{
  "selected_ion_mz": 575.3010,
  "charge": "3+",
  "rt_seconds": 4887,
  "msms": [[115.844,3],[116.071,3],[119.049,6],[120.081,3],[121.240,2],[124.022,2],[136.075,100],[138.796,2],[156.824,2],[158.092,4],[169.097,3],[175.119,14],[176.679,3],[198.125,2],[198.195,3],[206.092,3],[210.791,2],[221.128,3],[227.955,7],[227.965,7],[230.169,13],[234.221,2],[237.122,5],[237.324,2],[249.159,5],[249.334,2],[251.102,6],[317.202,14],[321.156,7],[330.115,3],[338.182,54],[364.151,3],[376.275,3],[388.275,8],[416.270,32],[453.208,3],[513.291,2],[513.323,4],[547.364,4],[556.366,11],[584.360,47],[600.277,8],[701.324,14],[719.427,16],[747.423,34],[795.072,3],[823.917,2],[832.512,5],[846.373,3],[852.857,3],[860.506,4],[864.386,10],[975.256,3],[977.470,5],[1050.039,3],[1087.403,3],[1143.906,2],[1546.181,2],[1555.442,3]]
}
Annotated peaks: {"y1 +R": 175.119, "y2 +Y": 338.182, "y3 +D": 453.208, "y4 +F": 600.277, "y5 +T": 701.324, "y6 +Y": 864.386, "y7 +L": 977.470, "b1 +(tmt)-S": 317.202, "b2 +V": 416.270, "b3 +P": 513.323, "b4 +A": 584.360, "b5 +Y": 747.423, "b6 +L": 860.506, "y1-17": 158.092, "y2-17": 321.156, "y6-18": 846.373, "a2": 388.275, "a4": 556.366, "a5": 719.427, "a6": 832.512, "internal PA": 169.097, "internal TFD": 364.151, "Imm-F": 120.081, "Imm-Y": 136.075, "whole tag": 230.169}
Sequence: (tmt)-SVPAYLYTFDYR, 0.99
Modified residues: a TMT 6/10/11-plex tag on the N-terminus
Elemental formula: C80[13C]4H119N16[15N]O22
Error: -0.5 ppm
Backbone bonds with an ion: 11 of 11
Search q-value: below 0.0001
Protein match: Glutactin (Glt, P33438)
Location: 472-483
Species: Drosophila melanogaster
Order taken from the database: none

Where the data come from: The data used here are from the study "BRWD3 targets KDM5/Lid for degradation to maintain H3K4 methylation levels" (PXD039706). The sample analysed here came from Drosophila melanogaster. The sample: material: embryos; time: 18-24 h after egg laying; extract: anti-HA immunoprecipitation; mixed conditions: BRWD3-HA IP and Oregon-R control IP, 3 replicates each. Protease for the digest: trypsin. The instrument in this experiment was Orbitrap Fusion; ions were fragmented by HCD.